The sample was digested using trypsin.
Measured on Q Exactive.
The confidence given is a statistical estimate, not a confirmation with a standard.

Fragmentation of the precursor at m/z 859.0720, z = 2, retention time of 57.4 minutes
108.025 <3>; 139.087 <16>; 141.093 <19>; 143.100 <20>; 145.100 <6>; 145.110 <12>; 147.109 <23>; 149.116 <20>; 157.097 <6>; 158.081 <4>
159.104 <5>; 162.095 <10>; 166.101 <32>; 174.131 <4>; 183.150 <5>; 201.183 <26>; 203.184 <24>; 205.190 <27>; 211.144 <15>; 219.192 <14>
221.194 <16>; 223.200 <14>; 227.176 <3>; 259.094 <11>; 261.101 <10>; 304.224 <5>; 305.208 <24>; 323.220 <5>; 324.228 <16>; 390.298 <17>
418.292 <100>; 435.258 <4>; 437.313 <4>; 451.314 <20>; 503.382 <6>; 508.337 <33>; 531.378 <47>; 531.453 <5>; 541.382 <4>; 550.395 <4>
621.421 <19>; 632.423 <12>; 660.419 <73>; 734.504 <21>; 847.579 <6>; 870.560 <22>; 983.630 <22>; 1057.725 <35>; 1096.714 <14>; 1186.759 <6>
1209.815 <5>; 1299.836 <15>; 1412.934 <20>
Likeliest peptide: unknown
Precursor neutral mass: 1716.129 Da